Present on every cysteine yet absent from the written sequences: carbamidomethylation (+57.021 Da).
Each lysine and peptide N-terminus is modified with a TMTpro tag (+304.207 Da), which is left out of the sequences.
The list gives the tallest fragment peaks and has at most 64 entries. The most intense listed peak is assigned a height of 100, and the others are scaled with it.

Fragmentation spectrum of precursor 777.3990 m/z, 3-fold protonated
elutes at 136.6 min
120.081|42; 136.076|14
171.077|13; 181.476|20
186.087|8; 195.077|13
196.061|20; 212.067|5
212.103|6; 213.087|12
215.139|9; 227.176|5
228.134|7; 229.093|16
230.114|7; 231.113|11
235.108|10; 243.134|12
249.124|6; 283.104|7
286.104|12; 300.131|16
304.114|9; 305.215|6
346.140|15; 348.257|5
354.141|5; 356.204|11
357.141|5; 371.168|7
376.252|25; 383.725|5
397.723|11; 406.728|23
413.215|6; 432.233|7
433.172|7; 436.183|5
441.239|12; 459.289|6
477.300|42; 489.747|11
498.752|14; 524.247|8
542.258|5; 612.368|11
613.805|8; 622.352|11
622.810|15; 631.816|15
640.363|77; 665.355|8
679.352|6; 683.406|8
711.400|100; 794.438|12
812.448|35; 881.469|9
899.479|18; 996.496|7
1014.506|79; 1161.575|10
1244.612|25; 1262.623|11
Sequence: ATYATSDFTLLELNNAANP
Chance of being right: 0.99
Precursor mass error: -0.5 ppm; Matched intensity: 72%; From protein: Protease 1 (P15636); Residues: 312-330; Taxon: Achromobacter lyticus; Cleavage: one end was not made by the enzyme
Fragment ions: 120.081 (imm F) | 136.076 (imm Y) | 186.087 (int. NA) | 212.103 (y2-H2O) | 213.087 (y2-NH3) | 215.139 (int. TL) | 227.176 (int. LL) | 228.134 (int. LN) | 229.093 (int. NN) | 230.114 (y2) | 231.113 (int. FT-H2O) | 235.108 (int. YA) | 243.134 (int. LE) | 249.124 (int. FT) | 286.104 (int. TSD-H2O) | 300.131 (int. NNA) | 304.114 (int. TSD) | 305.215 (whole tag) | 348.257 (a1) | 371.168 (int. NNAA) | 376.252 (b1) | 413.215 (int. LNNA) | 459.289 (b2-H2O) | 477.300 (b2) | 612.368 (a3) | 622.352 (b3-H2O) | 640.363 (b3) | 683.406 (a4) | 711.400 (b4) | 794.438 (b5-H2O) | 812.448 (b5) | 881.469 (b6-H2O) | 899.479 (b6) | 996.496 (b7-H2O) | 1014.506 (b7) | 1161.575 (b8) | 1244.612 (b9-H2O) | 1262.623 (b9)

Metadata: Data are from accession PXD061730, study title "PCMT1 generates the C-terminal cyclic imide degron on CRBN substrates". Organisms in this study: Homo sapiens and Mus musculus. The sample: run type: fraction series; material: hippocampus; tmt channels: wild type and Crbn knockout mice (4 each); fraction: 7. Protease used: trypsin. Instrument: Orbitrap Eclipse (fragmentation by HCD).